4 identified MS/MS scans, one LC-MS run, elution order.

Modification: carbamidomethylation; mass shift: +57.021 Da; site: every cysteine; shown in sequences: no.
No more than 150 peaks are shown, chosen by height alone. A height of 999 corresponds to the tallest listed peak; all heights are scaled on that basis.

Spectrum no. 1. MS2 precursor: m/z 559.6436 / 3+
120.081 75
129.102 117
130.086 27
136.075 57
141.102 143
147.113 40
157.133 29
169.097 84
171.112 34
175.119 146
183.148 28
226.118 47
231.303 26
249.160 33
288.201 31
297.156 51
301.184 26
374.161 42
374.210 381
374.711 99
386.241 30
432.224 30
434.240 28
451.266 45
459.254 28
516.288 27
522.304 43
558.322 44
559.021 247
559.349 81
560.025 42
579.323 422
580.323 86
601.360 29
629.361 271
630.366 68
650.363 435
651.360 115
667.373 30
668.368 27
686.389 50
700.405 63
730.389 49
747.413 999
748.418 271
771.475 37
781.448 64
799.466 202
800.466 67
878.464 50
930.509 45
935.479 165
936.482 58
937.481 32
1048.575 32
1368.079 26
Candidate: SKGSVVAIGMPAGAYLR, probability 0.98
Protein's organism: Aspergillus brasiliensis
Neutral mass: 1675.909 Da
Order not shown by the fragments: S1-V5, V6-A7
What each peak is: y1 175.119; y2 288.201; y3 451.266; y4 522.304; y5 579.323; y6 650.363; y7 747.413; y7++ 374.210; y8 878.464; y9 935.479; b5 459.254; b7 629.361; b9 799.466; b10 930.509; y3-NH3 434.240; y7-NH3 730.389; b9-H2O 781.448; a9 771.475; int. PA-CO 141.102; int. PA 169.097; int. VA 171.112; int. PAG 226.118; int. PAGA 297.156; imm(Y) 136.075; y7++ 13C 374.711; y5 13C 580.323; b7 13C 630.366; y7 13C 748.418; b9 13C 800.466; y9 13C 936.482; y9 13C2 937.481

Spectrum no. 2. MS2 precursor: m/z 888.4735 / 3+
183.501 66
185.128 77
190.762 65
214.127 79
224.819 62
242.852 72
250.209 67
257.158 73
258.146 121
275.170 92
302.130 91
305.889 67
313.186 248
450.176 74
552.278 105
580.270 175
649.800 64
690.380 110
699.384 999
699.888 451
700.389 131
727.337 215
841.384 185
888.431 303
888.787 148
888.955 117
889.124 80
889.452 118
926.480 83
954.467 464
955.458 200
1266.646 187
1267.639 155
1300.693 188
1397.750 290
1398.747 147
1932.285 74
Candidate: LAEEHFGGLPSKPPTSAALALTAEQK, probability 0.90
Protein's organism: Aspergillus brasiliensis
Neutral mass: 2662.399 Da
Order not shown by the fragments: L1-A2, E3-H5, P10-K12, P14-E24, Q25-K26
What each peak is: y2 275.170; y13 1300.693; y14 1397.750; y14++ 699.384; b2 185.128; b5 580.270; b6 727.337; b8 841.384; b9 954.467; b12 1266.646; y2-H2O 257.158; y2-NH3 258.146; y14-H2O++ 690.380; a5 552.278; int. PSK 313.186; y14++ 13C 699.888; y14++ 13C2 700.389; b12 13C 1267.639; y14 13C 1398.747

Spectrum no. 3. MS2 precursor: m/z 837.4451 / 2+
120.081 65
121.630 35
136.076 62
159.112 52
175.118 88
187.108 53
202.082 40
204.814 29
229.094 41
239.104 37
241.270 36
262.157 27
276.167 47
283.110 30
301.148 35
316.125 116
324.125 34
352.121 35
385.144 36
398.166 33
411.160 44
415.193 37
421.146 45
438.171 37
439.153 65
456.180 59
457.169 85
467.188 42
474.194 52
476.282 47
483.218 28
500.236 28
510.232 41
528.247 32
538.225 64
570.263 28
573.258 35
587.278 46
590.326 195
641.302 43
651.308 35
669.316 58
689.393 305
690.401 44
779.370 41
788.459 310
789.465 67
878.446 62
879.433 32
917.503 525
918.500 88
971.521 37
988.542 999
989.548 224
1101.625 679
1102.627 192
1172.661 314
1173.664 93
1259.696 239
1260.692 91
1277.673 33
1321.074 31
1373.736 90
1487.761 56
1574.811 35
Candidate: VSGGNSALAEVVNSLTR, probability 0.99
Protein's organism: Aspergillus brasiliensis
Neutral mass: 1672.876 Da
Order not shown by the fragments: S14-L15
What each peak is: y1 175.118; y2 276.167; y4 476.282; y5 590.326; y6 689.393; y7 788.459; y8 917.503; y9 988.542; y10 1101.625; y11 1172.661; y12 1259.696; y13 1373.736; y16 1574.811; b2 187.108; b4 301.148; b5 415.193; b7 573.258; y9-NH3 971.521; b5-NH3 398.166; b8-NH3 669.316; a2 159.112; int. NS 202.082; int. GGN 229.094; int. SGGN 316.125; y6 13C 690.401; y7 13C 789.465; y8 13C 918.500; y9 13C 989.548; y10 13C 1102.627; y11 13C 1173.664; y12 13C 1260.692

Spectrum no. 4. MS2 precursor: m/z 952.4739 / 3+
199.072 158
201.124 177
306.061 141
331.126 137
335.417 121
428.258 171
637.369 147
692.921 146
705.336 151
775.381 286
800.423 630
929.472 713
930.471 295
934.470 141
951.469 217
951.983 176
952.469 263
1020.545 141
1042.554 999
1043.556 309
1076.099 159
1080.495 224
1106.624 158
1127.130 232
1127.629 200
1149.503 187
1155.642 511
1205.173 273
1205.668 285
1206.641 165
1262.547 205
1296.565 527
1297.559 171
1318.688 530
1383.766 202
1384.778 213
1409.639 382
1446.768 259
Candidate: VLHAQAESDESEIQYLLEYYSLVR, probability 0.90
Protein's organism: Aspergillus brasiliensis
Neutral mass: 2854.400 Da
Order not shown by the fragments: V1-E10, S11-E12, Y20-R24
What each peak is: y5 637.369; y6 800.423; y7 929.472; y8 1042.554; y9 1155.642; y10 1318.688; y11 1446.768; b10 1080.495; b12 1296.565; b13 1409.639; b13++ 705.336; b11-H2O 1149.503; parent+++ 952.469; int. SL 201.124; y7 13C 930.471; y8 13C 1043.556; b12 13C 1297.559

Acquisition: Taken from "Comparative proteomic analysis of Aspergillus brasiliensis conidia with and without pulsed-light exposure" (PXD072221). Sample organism: Aspergillus brasiliensis CBS 101740. Shotgun proteomics compared Aspergillus brasiliensis conidia exposed to a high-fluence pulsed-light treatment (xenon lamp) with untreated conidia, to assess molecular alterations such as oxidative damage. Four biological replicates per condition, label-free. The sample: strain: CBS 101740; material: conidia; treatment: pulsed light; dose: 1.24 J/cm2. The digest was prepared with trypsin. Spectra from Q Exactive HF.